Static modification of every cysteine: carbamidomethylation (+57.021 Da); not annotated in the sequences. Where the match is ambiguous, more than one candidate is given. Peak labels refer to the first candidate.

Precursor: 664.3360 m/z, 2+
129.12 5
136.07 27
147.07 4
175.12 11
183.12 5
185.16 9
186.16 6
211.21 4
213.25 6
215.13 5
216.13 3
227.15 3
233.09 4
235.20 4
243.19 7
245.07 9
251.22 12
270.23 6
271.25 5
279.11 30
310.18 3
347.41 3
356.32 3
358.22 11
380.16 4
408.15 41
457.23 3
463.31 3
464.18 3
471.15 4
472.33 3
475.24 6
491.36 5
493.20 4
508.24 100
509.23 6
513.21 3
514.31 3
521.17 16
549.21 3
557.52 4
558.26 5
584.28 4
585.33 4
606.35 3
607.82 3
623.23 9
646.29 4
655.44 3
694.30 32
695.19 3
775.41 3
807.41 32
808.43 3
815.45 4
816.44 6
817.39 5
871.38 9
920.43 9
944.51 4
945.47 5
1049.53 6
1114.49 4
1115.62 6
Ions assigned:
175.12,y1 +R
508.24,y4 +PHV
623.23,y5 +D
694.30,y6 +A
807.41,y7 +I
920.43,y8 +L
1049.53,y9 +E
279.11,b2 +YD
408.15,b3 +E
521.17,b4 +L
251.22,a2
380.16,a3
493.20,a4
509.23,y4 13C
695.19,y6 13C
808.43,y7 13C
First choice: YDELIADPHVR, 99%
Modifications: none | Chemical formula: C59H90N16O19 | Error: +0.5 ppm | Intensity explained: 57% | Precursor neutral mass: 1326.657 Da

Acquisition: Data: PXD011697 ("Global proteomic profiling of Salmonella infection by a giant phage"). This sample is of Salmonella phage SPN3US origin. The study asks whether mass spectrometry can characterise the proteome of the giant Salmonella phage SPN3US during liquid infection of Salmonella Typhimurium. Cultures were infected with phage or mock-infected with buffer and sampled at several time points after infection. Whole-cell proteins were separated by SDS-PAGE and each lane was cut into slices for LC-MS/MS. Sample conditions: material: cells; medium: M9CA medium with glucose. Protease: trypsin. Spectrometer: Orbitrap Fusion Lumos. Fragment tolerance: 0.5 m/z.